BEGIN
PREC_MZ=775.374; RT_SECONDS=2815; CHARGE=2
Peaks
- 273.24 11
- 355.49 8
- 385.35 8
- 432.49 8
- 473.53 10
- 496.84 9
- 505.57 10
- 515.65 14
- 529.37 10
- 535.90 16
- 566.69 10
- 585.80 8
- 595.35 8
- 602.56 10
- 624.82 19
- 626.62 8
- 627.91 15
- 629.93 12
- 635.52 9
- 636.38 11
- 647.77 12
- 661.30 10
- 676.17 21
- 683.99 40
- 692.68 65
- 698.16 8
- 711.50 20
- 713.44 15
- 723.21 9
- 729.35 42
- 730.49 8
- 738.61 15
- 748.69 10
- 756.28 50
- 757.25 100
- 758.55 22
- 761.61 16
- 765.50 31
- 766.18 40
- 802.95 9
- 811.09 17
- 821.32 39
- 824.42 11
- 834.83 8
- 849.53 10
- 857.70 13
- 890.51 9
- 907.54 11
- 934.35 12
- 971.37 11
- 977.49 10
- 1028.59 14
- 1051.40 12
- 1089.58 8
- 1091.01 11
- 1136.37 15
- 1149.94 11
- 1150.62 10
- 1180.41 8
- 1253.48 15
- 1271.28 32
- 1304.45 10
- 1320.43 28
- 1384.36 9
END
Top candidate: GDQVDTIELNDAIF - 0.99
Formula: C67H104N16O26
Theoretical neutral mass: 1548.7308 Da
Bond coverage: 6 of 13
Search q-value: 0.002
Species: Anaerotignum neopropionicum
Observed mass: 1548.733 Da
Residues whose order the peaks leave open: G1-V4, D5-T6, N10-A12, I13-F14
What each peak is: a3+ at 273.24, y6+ at 692.68, b7+ at 729.35, b7+ M+1 at 730.49, precursor-H2O++ at 766.18, y7+ at 821.32, y8+ at 934.35, b9+ at 971.37, y10+ at 1150.62, b12-H2O+ at 1253.48, b12+ at 1271.28

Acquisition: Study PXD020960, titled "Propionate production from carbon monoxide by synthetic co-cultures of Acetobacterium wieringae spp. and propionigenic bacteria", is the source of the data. Organisms in this study: Acetobacterium wieringae and Anaerotignum neopropionicum DSM 3847. Enzymatic digestion was performed using trypsin. Run on LTQ Orbitrap, fragmented with CID. The fragment scans are low resolution (about ±0.5 m/z).